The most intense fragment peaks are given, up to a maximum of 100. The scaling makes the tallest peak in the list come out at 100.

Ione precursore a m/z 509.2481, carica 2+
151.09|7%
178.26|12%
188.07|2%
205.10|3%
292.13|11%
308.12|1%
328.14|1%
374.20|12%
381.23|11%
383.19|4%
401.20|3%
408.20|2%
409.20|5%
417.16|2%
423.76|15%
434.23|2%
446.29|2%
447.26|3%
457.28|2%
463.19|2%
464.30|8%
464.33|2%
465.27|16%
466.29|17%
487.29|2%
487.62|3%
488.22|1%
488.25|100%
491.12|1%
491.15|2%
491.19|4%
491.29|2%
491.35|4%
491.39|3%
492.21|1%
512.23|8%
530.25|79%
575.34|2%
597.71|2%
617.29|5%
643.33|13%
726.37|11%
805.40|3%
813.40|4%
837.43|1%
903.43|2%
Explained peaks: 205.10 y1 +W | 292.13 y2 +S | 488.25 y4 +PV | 617.29 y5 +E | 401.20 b4 | 530.25 b5 +E | 726.37 b7 +PV | 813.40 b8 +S | 383.19 b4-H2O | 512.23 b5-H2O
Leading candidate: AESLEPVSW
P(correct): 99%
Runners-up: none close
Matched intensity: 57%; Bond coverage: 4 of 8; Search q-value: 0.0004; Organism: Homo sapiens; Neutral mass: 1016.482 Da; Order taken from the database: A1-L4, P6-V7

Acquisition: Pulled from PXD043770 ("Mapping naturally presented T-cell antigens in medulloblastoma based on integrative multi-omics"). Biological source: Homo sapiens. Sample preparation did not include digestion with a protease. Tandem mass spectra were obtained on Orbitrap Fusion Lumos by means of CID fragmentation.